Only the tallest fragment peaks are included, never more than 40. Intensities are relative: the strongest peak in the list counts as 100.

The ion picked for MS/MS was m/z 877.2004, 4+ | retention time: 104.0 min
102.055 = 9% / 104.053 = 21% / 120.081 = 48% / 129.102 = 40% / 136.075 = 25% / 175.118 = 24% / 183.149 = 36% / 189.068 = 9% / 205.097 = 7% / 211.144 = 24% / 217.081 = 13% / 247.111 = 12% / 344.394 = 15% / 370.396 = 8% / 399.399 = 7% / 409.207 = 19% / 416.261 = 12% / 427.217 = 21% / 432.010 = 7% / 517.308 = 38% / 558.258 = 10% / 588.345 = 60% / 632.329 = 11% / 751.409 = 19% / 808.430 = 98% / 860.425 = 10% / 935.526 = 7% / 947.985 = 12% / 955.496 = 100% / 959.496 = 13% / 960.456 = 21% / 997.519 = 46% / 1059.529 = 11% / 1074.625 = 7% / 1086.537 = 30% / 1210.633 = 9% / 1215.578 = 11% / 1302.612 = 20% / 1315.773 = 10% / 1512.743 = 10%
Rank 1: GMLKGQESEVTGVKIHAEVPLSEMFGYATQLR (90%)
Modifications: none
Molecular formula: C154H249N41O48S2
Calculated mass: 3504.7745 Da
Explained intensity: 80%
Bonds covered: 13 of 31
From protein: Elongation factor G (fusA, P0A6N0)
Location: 640-671
Fragment assignments: 955.496: y8 | 808.430: y7 | 588.345: y5 | 120.081: imm. F | 997.519: b19++ | 517.308: y4 | 183.149: int(PL-CO) | 1086.537: y9 | 136.075: imm. Y | 175.118: y1 | 211.144: int(PL) | 427.217: int(PLSE) | 104.053: imm. M | 1302.612: y11 | 751.409: y6 | 217.081: int(ES) | 416.261: y3 | 947.985: b18++ | 632.329: b18+++ | 1215.578: y10 | 558.258: int(PLSEM) | 1512.743: y13 | 189.068: b2 | 1210.633: b23++ | 102.055: imm. E | 205.097: int(FG)

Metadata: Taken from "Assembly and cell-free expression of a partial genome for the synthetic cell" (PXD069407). Sample conditions: material: cell-free expression reaction (PURE system); time: 16 h at 37 °C; extract: tryptic digest. For digestion, trypsin was used. Acquired on Q Exactive.